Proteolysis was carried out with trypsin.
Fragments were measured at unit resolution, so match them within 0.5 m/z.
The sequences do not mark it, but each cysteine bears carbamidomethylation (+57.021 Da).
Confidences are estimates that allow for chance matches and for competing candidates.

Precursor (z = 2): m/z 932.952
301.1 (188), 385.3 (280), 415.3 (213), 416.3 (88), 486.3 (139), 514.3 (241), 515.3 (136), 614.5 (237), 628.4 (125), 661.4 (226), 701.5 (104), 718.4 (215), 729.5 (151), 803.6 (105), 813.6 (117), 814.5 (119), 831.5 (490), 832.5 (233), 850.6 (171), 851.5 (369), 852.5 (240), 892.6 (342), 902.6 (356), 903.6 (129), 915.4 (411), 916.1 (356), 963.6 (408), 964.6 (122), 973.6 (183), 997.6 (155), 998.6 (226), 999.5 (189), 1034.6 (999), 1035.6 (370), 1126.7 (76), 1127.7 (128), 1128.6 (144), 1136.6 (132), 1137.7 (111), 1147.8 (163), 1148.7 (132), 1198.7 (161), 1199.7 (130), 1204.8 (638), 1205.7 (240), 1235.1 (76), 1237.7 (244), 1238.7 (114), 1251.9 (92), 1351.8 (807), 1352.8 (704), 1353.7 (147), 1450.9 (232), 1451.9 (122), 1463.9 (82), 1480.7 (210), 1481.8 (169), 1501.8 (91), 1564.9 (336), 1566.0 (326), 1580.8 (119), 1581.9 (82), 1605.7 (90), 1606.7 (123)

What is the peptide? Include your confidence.
YHNVFGIAAYDNDPLR
Certainty: 99%

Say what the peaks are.
1034.6: y9; 1351.8: y12; 1352.8: y12+i; 1204.8: y11; 831.5: b7; 963.6: y8; 1035.6: y9+i; 851.5: y15²⁺; 902.6: b8; 892.6: y7; 1564.9: y14; 1566.0: y14+i; 385.3: y3; 514.3: b4; 1205.7: y11+i; 614.5: y5; 832.5: b7+i; 1450.9: y13; 661.4: b5; 718.4: b6; 415.3: b3; 1480.7: b13; 301.1: b2; 973.6: b9; 1481.8: b13+i; 1147.8: y10; 729.5: y6; 486.3: a4; 1136.6: b10; 1148.7: y10+i; 903.6: b8+i; 1451.9: y13+i; 964.6: y8+i; 814.5: b7-NH3; 813.6: b7-H2O; 1137.7: b10+i; 803.6: a7; 701.5: b6-NH3

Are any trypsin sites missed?
Missed cleavages: none.

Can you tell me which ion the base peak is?
Ion y9 is the peak at m/z 1034.6: the last 9 residues (AAYDNDPLR), charge 1+.

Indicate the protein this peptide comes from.
Bifunctional autolysin (atl, P0C5Z8), residues 1154 to 1169; it is shared, with other genes numbering 16.

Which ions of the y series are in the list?
y3, y5, y6, y7, y8, y9, y10, y11, y12, y13, y14 and y15.